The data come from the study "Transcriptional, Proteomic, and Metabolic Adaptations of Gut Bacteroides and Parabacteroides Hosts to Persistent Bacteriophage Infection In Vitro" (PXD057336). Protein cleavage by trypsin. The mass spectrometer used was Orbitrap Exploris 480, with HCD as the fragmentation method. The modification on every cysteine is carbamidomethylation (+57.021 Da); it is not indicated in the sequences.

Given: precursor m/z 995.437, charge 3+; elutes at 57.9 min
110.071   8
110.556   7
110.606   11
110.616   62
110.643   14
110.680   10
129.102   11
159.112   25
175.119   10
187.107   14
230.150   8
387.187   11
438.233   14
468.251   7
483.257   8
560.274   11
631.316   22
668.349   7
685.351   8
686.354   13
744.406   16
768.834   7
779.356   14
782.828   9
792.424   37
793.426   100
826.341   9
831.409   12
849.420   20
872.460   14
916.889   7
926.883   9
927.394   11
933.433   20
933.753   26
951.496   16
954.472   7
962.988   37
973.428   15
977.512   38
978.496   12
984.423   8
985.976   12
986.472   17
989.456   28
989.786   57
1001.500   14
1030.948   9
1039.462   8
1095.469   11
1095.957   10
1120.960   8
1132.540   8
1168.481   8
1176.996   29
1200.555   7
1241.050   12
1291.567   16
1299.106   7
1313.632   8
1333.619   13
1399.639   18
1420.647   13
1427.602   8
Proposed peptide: SVSETKYEDLCDHSSNMEQIAANAER [0.99]
Modifications: only the fixed ones
Molecular formula: C120H190N36O49S2
Source protein: Ribonuclease R (rnr, A0A139LIX9)
Position in protein: 614-639
Neutral mass: 2983.289 Da
Assignments: y20++ at 1176.996, a2 at 159.112, y6 at 631.316, y22++ at 1291.567, y7 at 744.406, y17++ at 973.428, b2 at 187.107, y14++ at 779.356, y9 at 1001.500, y8 at 872.460, y12 at 1333.619, y13 at 1420.647, y21++ at 1241.050, y19++ at 1095.469, y5 at 560.274, y1 at 175.119, y18++ at 1030.948, b16++ at 926.883, b14++ at 826.341, b13++ at 782.828, y10 at 1132.540, b19++ at 1120.960, b9 at 1039.462, immonium H at 110.071, b12 at 1427.602, b20-H2O++ at 1168.481, y16++ at 916.889